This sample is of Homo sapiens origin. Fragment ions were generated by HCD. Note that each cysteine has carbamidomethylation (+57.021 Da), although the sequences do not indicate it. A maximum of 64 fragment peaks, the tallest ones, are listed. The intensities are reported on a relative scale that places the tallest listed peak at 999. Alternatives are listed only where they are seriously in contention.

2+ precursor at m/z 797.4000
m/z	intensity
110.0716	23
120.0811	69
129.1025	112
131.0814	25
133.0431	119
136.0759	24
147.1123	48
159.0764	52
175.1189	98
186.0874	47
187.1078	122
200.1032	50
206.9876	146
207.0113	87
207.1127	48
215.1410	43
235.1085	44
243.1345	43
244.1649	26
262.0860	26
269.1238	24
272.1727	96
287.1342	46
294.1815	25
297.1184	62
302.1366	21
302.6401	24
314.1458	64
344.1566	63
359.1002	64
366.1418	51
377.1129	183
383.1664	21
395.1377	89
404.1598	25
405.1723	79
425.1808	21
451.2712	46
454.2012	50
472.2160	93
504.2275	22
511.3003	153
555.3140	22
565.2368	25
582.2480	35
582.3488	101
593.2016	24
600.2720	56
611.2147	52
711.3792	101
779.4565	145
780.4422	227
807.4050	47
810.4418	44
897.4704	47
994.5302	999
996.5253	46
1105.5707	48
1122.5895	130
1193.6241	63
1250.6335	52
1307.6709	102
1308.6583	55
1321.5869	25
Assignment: SAQGGAQPSVEAPAAPR [confident]
Precursor mass error: -3.3 ppm; Intensity explained: 53%; Bonds covered: 12 of 16; Measured neutral mass: 1592.785 Da; Order taken from the database: S1-A2, E11-A12, P13-A15
Annotation:
110.0716	23	none
120.0811	69	none
129.1025	112	none
131.0814	25	a2
133.0431	119	none
136.0759	24	none
147.1123	48	none
159.0764	52	b2
175.1189	98	y1
186.0874	47	internal-QG
187.1078	122	internal-SV
200.1032	50	internal-AQ
206.9876	146	none
207.0113	87	none
207.1127	48	none
215.1410	43	none
235.1085	44	none
243.1345	43	none
244.1649	26	none
262.0860	26	none
269.1238	24	b3-H2O
272.1727	96	y2
287.1342	46	b3
294.1815	25	none
297.1184	62	none
302.1366	21	none
302.6401	24	none
314.1458	64	internal-AQGG
344.1566	63	b4
359.1002	64	none
366.1418	51	none
377.1129	183	none
383.1664	21	b5-H2O
395.1377	89	none
404.1598	25	none
405.1723	79	none
425.1808	21	none
451.2712	46	none
454.2012	50	b6-H2O
472.2160	93	b6
504.2275	22	none
511.3003	153	y5
555.3140	22	none
565.2368	25	none
582.2480	35	none
582.3488	101	none
593.2016	24	none
600.2720	56	b7
611.2147	52	none
711.3792	101	y7
779.4565	145	none
780.4422	227	none
807.4050	47	none
810.4418	44	y8
897.4704	47	y9
994.5302	999	y10
996.5253	46	none
1105.5707	48	y11-NH3
1122.5895	130	y11
1193.6241	63	y12
1250.6335	52	y13
1307.6709	102	y14
1308.6583	55	none
1321.5869	25	none